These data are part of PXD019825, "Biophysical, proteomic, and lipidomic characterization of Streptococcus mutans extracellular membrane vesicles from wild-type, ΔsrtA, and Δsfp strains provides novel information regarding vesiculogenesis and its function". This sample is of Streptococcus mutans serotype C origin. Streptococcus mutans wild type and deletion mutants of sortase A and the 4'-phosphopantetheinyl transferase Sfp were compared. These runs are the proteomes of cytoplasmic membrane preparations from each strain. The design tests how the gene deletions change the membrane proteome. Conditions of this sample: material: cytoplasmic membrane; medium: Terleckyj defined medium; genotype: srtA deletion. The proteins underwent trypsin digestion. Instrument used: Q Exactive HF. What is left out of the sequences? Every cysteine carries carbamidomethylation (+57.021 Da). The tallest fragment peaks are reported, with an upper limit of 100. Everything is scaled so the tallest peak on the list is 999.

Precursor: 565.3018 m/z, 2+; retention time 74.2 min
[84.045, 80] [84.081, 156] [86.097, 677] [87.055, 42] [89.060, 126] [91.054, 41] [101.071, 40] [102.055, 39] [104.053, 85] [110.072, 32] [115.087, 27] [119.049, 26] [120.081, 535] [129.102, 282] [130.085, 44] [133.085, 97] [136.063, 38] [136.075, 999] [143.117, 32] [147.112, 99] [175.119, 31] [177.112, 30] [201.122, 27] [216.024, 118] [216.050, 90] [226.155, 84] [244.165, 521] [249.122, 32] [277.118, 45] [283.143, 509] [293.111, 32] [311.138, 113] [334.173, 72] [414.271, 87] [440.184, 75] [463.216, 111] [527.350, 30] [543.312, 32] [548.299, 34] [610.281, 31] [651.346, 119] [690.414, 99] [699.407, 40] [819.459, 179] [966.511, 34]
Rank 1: YFEYIGIPK (near certain, 99%)
Calculated mass: 1128.5855 Da; Precursor error: +3.1 ppm; Matched intensity: 81%; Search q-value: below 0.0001; From protein: YfhO family protein (IGS65_007125, A0AAX1K1T0); Location: 737-745; Observed mass: 1128.589 Da
Annotation:
y1 147.112
y2 244.165
y4 414.271
y5 527.350
y6 690.414
y7 819.459
b2 311.138
b3 440.184
y1-H2O 129.102
y1-NH3 130.085
y2-H2O 226.155
a2 283.143
internal FE-CO 249.122
internal FE 277.118
internal EY 293.111
internal YIG 334.173
internal EYIG 463.216
imm E-H2O 84.045
imm K-NH3 84.081
imm L/I 86.097
imm E 102.055
imm F 120.081
imm Y 136.075